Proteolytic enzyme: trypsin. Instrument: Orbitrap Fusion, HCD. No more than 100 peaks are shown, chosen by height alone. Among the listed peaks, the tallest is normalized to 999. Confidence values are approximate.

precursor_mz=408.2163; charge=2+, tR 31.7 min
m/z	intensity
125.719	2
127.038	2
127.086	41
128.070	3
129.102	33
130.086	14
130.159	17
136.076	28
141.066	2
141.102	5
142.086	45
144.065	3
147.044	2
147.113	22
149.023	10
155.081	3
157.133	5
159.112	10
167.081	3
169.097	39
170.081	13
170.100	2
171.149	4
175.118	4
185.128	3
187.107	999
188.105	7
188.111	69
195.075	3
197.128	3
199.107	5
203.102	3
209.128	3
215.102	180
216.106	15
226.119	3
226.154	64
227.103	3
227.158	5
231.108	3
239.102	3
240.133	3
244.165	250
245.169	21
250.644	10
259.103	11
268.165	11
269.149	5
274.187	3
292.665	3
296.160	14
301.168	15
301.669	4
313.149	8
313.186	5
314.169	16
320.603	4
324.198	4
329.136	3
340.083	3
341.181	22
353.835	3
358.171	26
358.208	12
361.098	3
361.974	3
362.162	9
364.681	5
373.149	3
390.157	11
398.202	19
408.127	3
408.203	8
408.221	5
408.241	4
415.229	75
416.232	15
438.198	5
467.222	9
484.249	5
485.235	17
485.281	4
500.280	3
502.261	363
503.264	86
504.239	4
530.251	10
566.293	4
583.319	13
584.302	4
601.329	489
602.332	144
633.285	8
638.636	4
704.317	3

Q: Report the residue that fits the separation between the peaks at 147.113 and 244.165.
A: Observed 97.052, residue mass 97.053, matched to proline (P).

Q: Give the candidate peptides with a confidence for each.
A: DVVSGNPK [99%]

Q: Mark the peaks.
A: y1 (147.113) | y2 (244.165) | y3 (358.208) | y4 (415.229) | y5 (502.261) | y6 (601.329) | y6^2 (301.168) | b2 (215.102) | b3 (314.169) | y1-H2O (129.102) | y1-NH3 (130.086) | y2-H2O (226.154) | y3-NH3 (341.181) | y4-NH3 (398.202) | y5-H2O (484.249) | y5-NH3 (485.235) | y6-H2O (583.319) | y6-NH3 (584.302) | b3-H2O (296.160) | a2 (187.107) | internal-SGN (259.103) | internal-VSGN (358.171) | a2+i (188.111) | b2+i (216.106) | y2-H2O+i (227.158) | y2+i (245.169) | y6^2+i (301.669) | y4+i (416.232) | y5+i (503.264) | y6+i (602.332)

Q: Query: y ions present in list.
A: y1, y2, y3, y4, y5 and y6.